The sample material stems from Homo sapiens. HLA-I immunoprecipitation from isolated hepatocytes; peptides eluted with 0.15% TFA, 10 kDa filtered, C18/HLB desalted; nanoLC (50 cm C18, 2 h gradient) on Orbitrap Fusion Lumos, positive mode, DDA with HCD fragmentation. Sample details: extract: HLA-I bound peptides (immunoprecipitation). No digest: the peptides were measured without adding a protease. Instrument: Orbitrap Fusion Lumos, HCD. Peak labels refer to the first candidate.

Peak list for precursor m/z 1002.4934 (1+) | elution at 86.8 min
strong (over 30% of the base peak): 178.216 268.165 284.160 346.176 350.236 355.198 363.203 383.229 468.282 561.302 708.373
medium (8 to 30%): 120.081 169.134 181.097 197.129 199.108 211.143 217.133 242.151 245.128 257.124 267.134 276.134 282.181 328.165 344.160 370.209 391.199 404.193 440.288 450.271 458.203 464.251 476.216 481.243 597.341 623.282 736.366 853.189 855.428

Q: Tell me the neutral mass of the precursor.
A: The m/z less the proton mass (1.00728), all multiplied by 1, is 1001.486 Da.

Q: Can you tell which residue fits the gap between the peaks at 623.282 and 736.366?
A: Delta = 113.084; match: leucine or isoleucine (L/I) (residue mass 113.084).

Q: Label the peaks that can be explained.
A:
- 267.134: y2
- 855.428: y8
- 245.128: b2
- 346.176: b3
- 623.282: b6
- 736.366: b7
- 217.133: a2
- 708.373: a7
- 120.081: imm. F

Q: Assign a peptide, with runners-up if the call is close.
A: FPTYGGITF (very strong)